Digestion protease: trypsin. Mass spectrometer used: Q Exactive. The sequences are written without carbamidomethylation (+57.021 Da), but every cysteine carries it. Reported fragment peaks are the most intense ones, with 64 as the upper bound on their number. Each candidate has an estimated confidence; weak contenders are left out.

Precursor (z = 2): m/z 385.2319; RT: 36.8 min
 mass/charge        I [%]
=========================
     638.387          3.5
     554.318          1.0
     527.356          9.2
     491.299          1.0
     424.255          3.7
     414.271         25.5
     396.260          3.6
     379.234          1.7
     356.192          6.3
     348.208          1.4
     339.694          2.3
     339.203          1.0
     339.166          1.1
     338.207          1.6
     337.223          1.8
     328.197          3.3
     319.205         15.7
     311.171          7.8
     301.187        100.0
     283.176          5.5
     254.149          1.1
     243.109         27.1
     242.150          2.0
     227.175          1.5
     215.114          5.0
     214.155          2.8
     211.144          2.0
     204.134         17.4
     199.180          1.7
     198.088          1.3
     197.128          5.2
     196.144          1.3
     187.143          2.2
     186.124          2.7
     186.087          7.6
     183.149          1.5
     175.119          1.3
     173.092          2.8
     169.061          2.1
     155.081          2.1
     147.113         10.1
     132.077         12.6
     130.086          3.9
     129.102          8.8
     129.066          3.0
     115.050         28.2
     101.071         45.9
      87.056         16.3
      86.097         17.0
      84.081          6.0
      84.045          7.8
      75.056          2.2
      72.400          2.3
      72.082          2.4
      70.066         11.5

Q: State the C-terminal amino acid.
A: Lysine, written K.

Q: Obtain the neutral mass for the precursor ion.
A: Evaluating 2 × (m/z − 1.00728) gives 768.449 Da.

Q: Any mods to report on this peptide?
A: Nope.

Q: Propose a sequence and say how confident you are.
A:
1) GGQILPGK: 99%

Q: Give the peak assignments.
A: 70.07 imm. P | 84.05 imm. Q-NH3 | 84.08 imm. K-NH3 | 86.10 imm. L/I | 87.06 a2 | 101.07 imm. Q | 115.05 b2 | 129.10 y1-H2O | 130.09 y1-NH3 | 147.11 y1 | 155.08 PG internal | 183.15 LP-CO internal | 186.09 GQ internal | 186.12 y2-H2O | 199.18 IL-CO internal | 204.13 y2 | 211.14 LP internal | 214.16 QI-CO internal | 215.11 a3 | 227.18 IL internal | 242.15 QI internal | 243.11 b3 | 283.18 y3-H2O | 301.19 y3 | 328.20 a4 | 339.17 b4-NH3 | 348.21 y7-NH3^2+ | 356.19 b4 | 396.26 y4-H2O | 414.27 y4 | 527.36 y5 | 638.39 y6-NH3

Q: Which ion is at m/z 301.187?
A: Ion: y3. m/z: 301.187. Corresponds to the last 3 residues (PGK), charge 1+.